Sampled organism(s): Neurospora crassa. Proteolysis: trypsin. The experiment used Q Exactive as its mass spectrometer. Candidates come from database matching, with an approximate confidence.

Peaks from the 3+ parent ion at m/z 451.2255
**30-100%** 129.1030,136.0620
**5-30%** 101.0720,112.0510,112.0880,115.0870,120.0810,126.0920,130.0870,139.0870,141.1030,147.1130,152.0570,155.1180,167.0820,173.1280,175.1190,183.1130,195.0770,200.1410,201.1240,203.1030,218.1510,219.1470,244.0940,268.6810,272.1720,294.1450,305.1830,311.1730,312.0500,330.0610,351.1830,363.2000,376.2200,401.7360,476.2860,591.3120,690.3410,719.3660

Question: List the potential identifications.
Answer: AKVS[Phospho]PVADQASAK
Chance of being right: 99%
Other candidates: none found

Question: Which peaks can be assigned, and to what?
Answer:
m/z 147.1130: y(1)
m/z 218.1510: y(2)
m/z 305.1830: y(3)
m/z 376.2200: y(4)
m/z 690.3410: y(7)
m/z 200.1410: b(2)
m/z 129.1030: y(1)-H2O
m/z 130.0870: y(1)-NH3
m/z 201.1240: y(2)-NH3
m/z 183.1130: b(2)-NH3
m/z 141.1030: b(3)-H2O++
m/z 101.0720: Imm-Q